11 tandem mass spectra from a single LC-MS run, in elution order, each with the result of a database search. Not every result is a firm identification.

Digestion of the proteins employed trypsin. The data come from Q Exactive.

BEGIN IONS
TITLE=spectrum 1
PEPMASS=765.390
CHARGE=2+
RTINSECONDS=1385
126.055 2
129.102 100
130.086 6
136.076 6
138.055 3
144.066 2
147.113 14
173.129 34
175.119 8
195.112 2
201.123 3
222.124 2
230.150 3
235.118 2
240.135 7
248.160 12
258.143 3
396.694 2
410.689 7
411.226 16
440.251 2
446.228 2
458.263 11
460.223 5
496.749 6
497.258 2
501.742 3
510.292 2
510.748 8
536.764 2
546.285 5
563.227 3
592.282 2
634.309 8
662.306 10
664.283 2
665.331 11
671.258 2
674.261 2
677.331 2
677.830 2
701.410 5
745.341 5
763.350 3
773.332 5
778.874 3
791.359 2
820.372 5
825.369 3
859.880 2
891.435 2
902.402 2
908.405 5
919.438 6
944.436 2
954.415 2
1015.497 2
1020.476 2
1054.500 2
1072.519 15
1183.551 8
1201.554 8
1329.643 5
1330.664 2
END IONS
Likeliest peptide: SIKEGAH(ox)GSHVYTK
Probability: 0.35
Close rivals: SIKEGAHGSH(ox)VYTK, 0.35
Annotated peaks (best match):
- y(1)-H2O+, 129.102
- y(1)-NH3+, 130.086
- Y immonium, 136.076
- y(1)+, 147.113
- a(2)+, 173.129
- b(2)+, 201.123
- y(2)-H2O+, 230.150
- int. KE-H2O, 240.135
- y(2)+, 248.160
- int. KE, 258.143
- y(3)+, 411.226
- b(4)-H2O+, 440.251
- b(4)+, 458.263
- b(10)-H2O++, 501.742
- y(4)+, 510.292
- b(10)++, 510.748
- y(10)++, 536.764
- y(11)-H2O++, 592.282
- y(12)++, 665.331
- y(9)+, 1015.497
- b(10)+, 1020.476
- y(10)-H2O+, 1054.500
- y(10)+, 1072.519
- y(11)-H2O+, 1183.551
- y(11)+, 1201.554
- y(12)+, 1329.643

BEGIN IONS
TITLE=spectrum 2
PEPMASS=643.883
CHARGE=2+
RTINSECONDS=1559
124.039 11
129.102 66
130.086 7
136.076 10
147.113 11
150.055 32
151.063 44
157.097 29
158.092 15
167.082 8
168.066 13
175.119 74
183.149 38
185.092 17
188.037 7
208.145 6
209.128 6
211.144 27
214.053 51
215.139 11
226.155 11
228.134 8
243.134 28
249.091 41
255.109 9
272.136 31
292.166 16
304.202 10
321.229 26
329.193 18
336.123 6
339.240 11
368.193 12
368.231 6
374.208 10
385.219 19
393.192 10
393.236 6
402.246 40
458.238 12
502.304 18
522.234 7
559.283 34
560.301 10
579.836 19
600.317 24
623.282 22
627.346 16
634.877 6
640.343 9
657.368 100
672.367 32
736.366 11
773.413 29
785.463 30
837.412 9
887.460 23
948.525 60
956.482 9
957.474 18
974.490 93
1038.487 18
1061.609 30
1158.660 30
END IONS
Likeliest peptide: KPIYKPGQTVR
Probability: 0.99
Annotated peaks:
- Y immonium, 136.076
- y(1)-NH3+, 158.092
- y(1)+, 175.119
- b(2)-H2O+, 208.145
- b(2)-NH3+, 209.128
- b(2)+, 226.155
- b(3)-H2O+, 321.229
- b(3)+, 339.240
- int. PIY, 374.208
- y(7)++, 393.236
- b(4)+, 502.304
- y(10)++, 579.836
- p-H2O++, 634.877
- y(6)-NH3+, 640.343
- y(6)+, 657.368
- y(7)+, 785.463
- y(8)+, 948.525
- y(9)+, 1061.609
- y(10)+, 1158.660

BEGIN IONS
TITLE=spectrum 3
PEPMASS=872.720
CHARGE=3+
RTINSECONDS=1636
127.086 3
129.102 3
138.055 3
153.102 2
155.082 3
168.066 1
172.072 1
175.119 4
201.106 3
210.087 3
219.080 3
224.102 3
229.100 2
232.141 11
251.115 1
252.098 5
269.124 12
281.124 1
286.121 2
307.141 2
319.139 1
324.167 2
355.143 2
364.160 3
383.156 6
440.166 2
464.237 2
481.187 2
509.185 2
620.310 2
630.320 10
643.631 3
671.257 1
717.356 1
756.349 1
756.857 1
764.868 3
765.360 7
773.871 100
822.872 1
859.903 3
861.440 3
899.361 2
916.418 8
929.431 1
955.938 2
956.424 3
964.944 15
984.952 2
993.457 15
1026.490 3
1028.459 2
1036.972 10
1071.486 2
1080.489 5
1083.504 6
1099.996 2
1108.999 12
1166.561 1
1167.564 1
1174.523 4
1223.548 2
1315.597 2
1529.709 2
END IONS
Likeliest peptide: NGPMGSSGPP(ox)GDP(ox)GHRGPP(ox)GEP(ox)GVEGR
Probability: 0.70
Annotated peaks:
- int. GP-CO, 127.086
- int. GP, 155.082
- b(2)+, 172.072
- y(1)+, 175.119
- int. PM-CO, 201.106
- int. PM, 229.100
- y(2)+, 232.141
- b(3)-H2O+, 251.115
- b(3)-NH3+, 252.098
- b(3)+, 269.124
- int. GPM, 286.121
- int. PP(ox)GD, 383.156
- int. P(ox)GHR, 464.237
- y(12)++, 620.310
- y(6)+, 630.320
- y(15)-H2O++, 764.868
- y(15)-NH3++, 765.360
- y(15)++, 773.871
- y(16)-NH3++, 822.872
- y(17)++, 859.903
- y(18)++, 916.418
- y(9)+, 929.431
- y(19)-H2O++, 955.938
- y(19)-NH3++, 956.424
- y(19)++, 964.944
- y(20)-NH3++, 984.952
- y(20)++, 993.457
- y(10)+, 1026.490
- y(21)-NH3++, 1028.459
- y(21)++, 1036.972
- y(22)-H2O++, 1071.486
- y(22)++, 1080.489
- y(11)+, 1083.504
- y(23)-H2O++, 1099.996
- y(23)++, 1108.999
- y(24)++, 1174.523
- y(15)-NH3+, 1529.709

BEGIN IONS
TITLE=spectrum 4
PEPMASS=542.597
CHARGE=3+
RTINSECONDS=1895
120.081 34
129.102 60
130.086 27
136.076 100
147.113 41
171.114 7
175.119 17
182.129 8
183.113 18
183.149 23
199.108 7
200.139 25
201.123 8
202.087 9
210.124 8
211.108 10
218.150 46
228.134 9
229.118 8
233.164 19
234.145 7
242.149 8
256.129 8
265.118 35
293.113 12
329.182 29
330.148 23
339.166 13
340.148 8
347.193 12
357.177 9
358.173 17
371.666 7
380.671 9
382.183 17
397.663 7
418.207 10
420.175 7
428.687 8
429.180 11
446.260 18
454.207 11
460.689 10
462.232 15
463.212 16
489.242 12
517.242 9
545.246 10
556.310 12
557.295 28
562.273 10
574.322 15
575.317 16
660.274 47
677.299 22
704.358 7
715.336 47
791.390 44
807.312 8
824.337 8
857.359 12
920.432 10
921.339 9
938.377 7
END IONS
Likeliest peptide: QNRYDM(ox)NIQVEAK picked at isotope +1
Probability: 0.99
Annotated peaks:
- y(1)-H2O+, 129.102
- y(1)-NH3+, 130.086
- Y immonium, 136.076
- y(1)+, 147.113
- y(2)-H2O+, 200.139
- y(2)-NH3+, 201.123
- int. VE-H2O, 211.108
- y(2)+, 218.150
- int. NI, 228.134
- int. VE, 229.118
- int. IQ, 242.149
- y(3)-H2O+, 329.182
- b(5)-H2O++, 330.148
- int. QVE-H2O, 339.166
- y(3)+, 347.193
- int. QVE, 357.177
- b(3)-NH3+, 382.183
- y(4)+, 446.260
- b(7)-H2O++, 460.689
- b(4)-NH3+, 545.246
- y(5)-H2O+, 556.310
- y(5)-NH3+, 557.295
- b(4)+, 562.273
- y(5)+, 574.322
- b(5)-NH3+, 660.274
- b(5)+, 677.299
- b(6)-NH3+, 807.312
- b(6)+, 824.337
- b(7)+, 938.377

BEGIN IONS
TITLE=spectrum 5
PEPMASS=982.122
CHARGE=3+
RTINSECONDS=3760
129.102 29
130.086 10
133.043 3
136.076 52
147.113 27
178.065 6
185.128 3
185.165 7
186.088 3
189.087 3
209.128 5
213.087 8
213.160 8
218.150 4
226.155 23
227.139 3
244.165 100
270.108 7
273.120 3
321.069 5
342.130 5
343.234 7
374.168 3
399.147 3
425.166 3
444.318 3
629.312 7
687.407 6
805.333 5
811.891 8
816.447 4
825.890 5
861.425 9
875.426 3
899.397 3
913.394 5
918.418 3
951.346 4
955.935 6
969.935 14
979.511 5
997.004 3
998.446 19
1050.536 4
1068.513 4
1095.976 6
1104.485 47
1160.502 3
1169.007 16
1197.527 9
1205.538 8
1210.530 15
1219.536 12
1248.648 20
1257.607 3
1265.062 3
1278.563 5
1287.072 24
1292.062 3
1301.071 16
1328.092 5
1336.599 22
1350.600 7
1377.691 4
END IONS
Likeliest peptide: C(cam)C(cam)SESLVDRRPC(cam)FSALGPDETYVPK picked at isotope +1
Probability: 0.90
Annotated peaks:
- y(1)-H2O+, 129.102
- y(1)-NH3+, 130.086
- a(1)+, 133.043
- Y immonium, 136.076
- y(1)+, 147.113
- int. AL, 185.128
- int. LV-CO, 185.165
- int. PD, 213.087
- int. LV, 213.160
- y(2)-H2O+, 226.155
- y(2)-NH3+, 227.139
- y(2)+, 244.165
- int. GPD, 270.108
- b(2)+, 321.069
- int. PDE, 342.130
- y(3)+, 343.234
- b(15)++, 913.394
- b(16)++, 969.935
- y(17)++, 997.004
- b(17)++, 998.446
- b(19)-NH3++, 1095.976
- b(19)++, 1104.485
- b(20)-NH3++, 1160.502
- b(20)++, 1169.007
- b(21)-H2O++, 1210.530
- b(21)++, 1219.536
- b(22)-H2O++, 1292.062
- b(22)++, 1301.071
- b(23)++, 1350.600

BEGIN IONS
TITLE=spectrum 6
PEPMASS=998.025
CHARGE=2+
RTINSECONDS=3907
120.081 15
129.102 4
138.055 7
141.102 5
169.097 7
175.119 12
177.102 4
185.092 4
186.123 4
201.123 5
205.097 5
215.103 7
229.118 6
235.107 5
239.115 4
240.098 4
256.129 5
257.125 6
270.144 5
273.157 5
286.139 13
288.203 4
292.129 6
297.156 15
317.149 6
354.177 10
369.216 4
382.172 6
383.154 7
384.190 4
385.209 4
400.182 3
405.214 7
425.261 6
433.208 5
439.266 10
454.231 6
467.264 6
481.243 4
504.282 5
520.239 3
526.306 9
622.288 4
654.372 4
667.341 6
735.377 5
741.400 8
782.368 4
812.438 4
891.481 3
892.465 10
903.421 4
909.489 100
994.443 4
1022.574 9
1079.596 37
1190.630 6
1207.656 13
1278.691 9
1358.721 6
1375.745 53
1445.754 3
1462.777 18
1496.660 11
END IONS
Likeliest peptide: VDLGFSPAQGLPASQTHLR picked at isotope +1
Probability: 0.99
Annotated peaks:
- F immonium, 120.081
- int. PA-CO, 141.102
- int. PA, 169.097
- y(1)+, 175.119
- int. GF-CO, 177.102
- int. SP, 185.092
- int. DL-CO, 201.123
- int. GF, 205.097
- b(2)+, 215.103
- int. DL, 229.118
- int. FS, 235.107
- int. TH, 239.115
- int. SPA, 256.129
- int. AQG, 257.125
- int. DLG, 286.139
- y(2)+, 288.203
- int. GFS, 292.129
- int. PAQ, 297.156
- int. PAQG, 354.177
- int. LPAS, 369.216
- int. SPAQ, 384.190
- b(4)+, 385.209
- int. LGFS, 405.214
- y(3)+, 425.261
- int. DLGF, 433.208
- int. PAQGL, 467.264
- y(4)+, 526.306
- y(5)+, 654.372
- y(6)+, 741.400
- y(7)+, 812.438
- y(8)-H2O+, 891.481
- y(8)-NH3+, 892.465
- y(8)+, 909.489
- y(9)+, 1022.574
- y(10)+, 1079.596
- y(11)-NH3+, 1190.630
- y(11)+, 1207.656
- y(12)+, 1278.691
- y(13)-NH3+, 1358.721
- y(13)+, 1375.745
- y(14)-NH3+, 1445.754
- y(14)+, 1462.777

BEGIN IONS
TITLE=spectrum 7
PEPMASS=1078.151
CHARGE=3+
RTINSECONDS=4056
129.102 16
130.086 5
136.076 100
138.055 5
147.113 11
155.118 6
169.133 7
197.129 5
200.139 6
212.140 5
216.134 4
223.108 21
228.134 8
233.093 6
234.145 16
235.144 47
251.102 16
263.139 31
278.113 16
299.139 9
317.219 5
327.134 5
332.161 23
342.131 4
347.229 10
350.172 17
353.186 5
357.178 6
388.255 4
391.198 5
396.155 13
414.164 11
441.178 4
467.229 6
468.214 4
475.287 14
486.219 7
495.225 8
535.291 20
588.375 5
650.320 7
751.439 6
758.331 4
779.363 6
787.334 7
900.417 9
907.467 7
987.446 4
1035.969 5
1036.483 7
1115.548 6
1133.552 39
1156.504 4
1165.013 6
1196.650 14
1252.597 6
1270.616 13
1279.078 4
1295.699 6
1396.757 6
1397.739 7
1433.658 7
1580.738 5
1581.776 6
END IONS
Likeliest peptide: VYSYYNLEETC(cam)TQFYHPEKEDGMLSK picked at isotope +1
Probability: 0.95
Annotated peaks:
- y(1)-H2O+, 129.102
- y(1)-NH3+, 130.086
- Y immonium, 136.076
- y(1)+, 147.113
- int. NL-CO, 200.139
- y(2)-H2O+, 216.134
- int. YS-CO, 223.108
- int. NL, 228.134
- int. YS-H2O, 233.093
- y(2)+, 234.145
- a(2)+, 235.144
- int. YS, 251.102
- b(2)+, 263.139
- int. YN, 278.113
- int. YY-CO, 299.139
- int. YY, 327.134
- b(3)-H2O+, 332.161
- y(3)+, 347.229
- b(3)+, 350.172
- int. NLE, 357.178
- int. YNL, 391.198
- int. YSY-H2O, 396.155
- int. YSY, 414.164
- int. YYN, 441.178
- int. NLEE, 486.219
- b(4)-H2O+, 495.225
- y(5)+, 535.291
- y(6)+, 650.320
- y(7)+, 779.363
- y(8)+, 907.467
- y(17)++, 1035.969
- y(10)-H2O+, 1115.548
- y(10)+, 1133.552
- y(19)-NH3++, 1156.504
- y(19)++, 1165.013
- y(11)-H2O+, 1252.597
- y(11)+, 1270.616
- y(12)+, 1433.658
- y(13)+, 1580.738

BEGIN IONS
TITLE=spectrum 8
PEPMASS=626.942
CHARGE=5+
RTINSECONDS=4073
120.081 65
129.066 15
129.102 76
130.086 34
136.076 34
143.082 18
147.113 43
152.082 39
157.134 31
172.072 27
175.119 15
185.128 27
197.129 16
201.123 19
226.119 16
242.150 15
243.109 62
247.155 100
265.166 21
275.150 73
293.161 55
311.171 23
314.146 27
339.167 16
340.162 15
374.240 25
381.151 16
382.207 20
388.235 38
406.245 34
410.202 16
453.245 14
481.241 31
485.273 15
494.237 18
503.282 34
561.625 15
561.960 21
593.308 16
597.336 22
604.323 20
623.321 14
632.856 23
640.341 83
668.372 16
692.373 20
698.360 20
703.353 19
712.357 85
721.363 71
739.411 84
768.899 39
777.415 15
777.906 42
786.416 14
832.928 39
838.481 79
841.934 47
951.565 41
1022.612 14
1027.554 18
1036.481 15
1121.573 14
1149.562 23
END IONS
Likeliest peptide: (ac)-HLLHTVNRPDSELQLAAGNALVVHENLK
Probability: 0.85
Annotated peaks:
- int. AG, 129.066
- y(1)-H2O+, 129.102
- y(1)-NH3+, 130.086
- int. AA, 143.082
- y(1)+, 147.113
- a(1)+, 152.082
- int. LA-CO, 157.134
- int. GN, 172.072
- int. LA, 185.128
- int. TV, 201.123
- int. LQ, 242.150
- int. AGN, 243.109
- a(2)+, 265.166
- b(2)-H2O+, 275.150
- b(2)+, 293.161
- int. AAGN, 314.146
- y(3)+, 374.240
- int. HEN, 381.151
- b(3)-H2O+, 388.235
- b(3)+, 406.245
- b(12)+++, 481.241
- y(4)-H2O+, 485.273
- int. HENL, 494.237
- y(4)+, 503.282
- b(14)+++, 561.625
- b(14)+++ iso1, 561.960
- y(11)++, 597.336
- b(10)-H2O++, 604.323
- y(5)-NH3+, 623.321
- y(12)++, 632.856
- y(5)+, 640.341
- y(13)++, 668.372
- b(12)-H2O++, 712.357
- b(12)++, 721.363
- y(6)+, 739.411
- b(13)-H2O++, 768.899
- b(13)++, 777.906
- b(14)-H2O++, 832.928
- y(7)+, 838.481
- b(14)++, 841.934
- y(8)+, 951.565

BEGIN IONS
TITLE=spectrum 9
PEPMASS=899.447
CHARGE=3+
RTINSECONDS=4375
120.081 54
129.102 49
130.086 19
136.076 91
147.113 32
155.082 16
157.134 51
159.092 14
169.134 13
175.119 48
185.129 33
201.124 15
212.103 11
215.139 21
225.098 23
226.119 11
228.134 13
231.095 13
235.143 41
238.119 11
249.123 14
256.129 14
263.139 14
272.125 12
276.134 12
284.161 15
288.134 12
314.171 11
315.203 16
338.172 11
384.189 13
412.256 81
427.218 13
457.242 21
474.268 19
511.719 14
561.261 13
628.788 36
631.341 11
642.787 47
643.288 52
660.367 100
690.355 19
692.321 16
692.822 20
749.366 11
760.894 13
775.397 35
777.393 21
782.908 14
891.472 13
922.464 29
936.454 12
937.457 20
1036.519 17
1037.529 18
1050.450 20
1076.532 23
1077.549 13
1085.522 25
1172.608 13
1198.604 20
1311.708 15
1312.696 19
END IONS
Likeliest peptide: YVSHFETEGPHVLLYFDSVPTTR picked at isotope +2
Probability: 0.99
Annotated peaks:
- F immonium, 120.081
- Y immonium, 136.076
- y(1)+, 175.119
- a(2)+, 235.143
- b(2)+, 263.139
- int. SVP, 284.161
- y(4)-NH3+, 457.242
- y(4)+, 474.268
- b(11)++, 642.787
- b(11)++ iso1, 643.288
- y(6)+, 660.367
- b(12)++, 692.321
- b(12)++ iso1, 692.822
- y(7)+, 775.397
- y(8)+, 922.464
- b(9)+, 1050.450
- y(9)+, 1085.522
- y(10)+, 1198.604
- y(11)+, 1311.708

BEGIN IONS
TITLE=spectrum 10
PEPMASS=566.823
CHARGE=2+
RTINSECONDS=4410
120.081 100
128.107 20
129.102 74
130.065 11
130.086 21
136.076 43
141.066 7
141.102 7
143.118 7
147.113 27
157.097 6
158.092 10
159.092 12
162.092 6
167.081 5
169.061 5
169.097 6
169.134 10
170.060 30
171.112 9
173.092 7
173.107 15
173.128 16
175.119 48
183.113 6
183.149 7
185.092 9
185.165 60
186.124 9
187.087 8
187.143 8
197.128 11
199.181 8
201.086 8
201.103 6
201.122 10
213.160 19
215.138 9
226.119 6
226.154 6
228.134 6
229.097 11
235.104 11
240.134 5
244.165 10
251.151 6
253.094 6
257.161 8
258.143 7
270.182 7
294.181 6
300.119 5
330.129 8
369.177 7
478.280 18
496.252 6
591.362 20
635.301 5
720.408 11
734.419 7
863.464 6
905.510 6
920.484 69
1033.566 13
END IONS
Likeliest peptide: VLGEE(me)LGFVR
Probability: 0.50
Close rivals: VLGE(me)ELGFVR, 0.40
Annotated peaks (best match):
- F immonium, 120.081
- int. LG-CO, 143.118
- y(1)-NH3+, 158.092
- int. LG, 171.112
- y(1)+, 175.119
- a(2)+, 185.165
- b(2)+, 213.160
- y(2)-NH3+, 257.161
- b(3)+, 270.182
- int. GEE(me), 330.129
- y(4)+, 478.280
- y(5)+, 591.362
- y(6)+, 734.419
- y(7)+, 863.464
- y(8)+, 920.484
- y(9)+, 1033.566

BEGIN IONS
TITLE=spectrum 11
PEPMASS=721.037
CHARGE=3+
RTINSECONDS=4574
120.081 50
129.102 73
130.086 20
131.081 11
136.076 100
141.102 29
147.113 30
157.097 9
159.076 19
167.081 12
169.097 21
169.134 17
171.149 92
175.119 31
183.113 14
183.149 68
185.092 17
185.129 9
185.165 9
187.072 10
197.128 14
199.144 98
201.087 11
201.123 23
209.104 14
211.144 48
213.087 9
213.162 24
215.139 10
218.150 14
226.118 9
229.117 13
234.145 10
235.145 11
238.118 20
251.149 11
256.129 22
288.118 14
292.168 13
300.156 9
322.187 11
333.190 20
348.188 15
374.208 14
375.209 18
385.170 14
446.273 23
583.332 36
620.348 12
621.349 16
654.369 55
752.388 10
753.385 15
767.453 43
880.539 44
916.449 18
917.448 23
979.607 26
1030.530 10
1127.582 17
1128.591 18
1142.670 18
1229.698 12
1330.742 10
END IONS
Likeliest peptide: APSAEVEM(ox)TSYVLLAHLSAR
Probability: 0.99
Annotated peaks:
- Y immonium, 136.076
- a(2)+, 141.102
- b(2)+, 169.097
- y(1)+, 175.119
- b(3)-H2O+, 238.118
- b(3)+, 256.129
- int. SAE, 288.118
- y(5)++, 292.168
- int. AEV, 300.156
- int. LAH, 322.187
- y(3)+, 333.190
- int. PSAE, 385.170
- y(4)+, 446.273
- y(5)+, 583.332
- y(6)+, 654.369
- y(7)+, 767.453
- y(8)+, 880.539
- y(9)+, 979.607
- y(10)+, 1142.670
- y(11)+, 1229.698
- y(12)+, 1330.742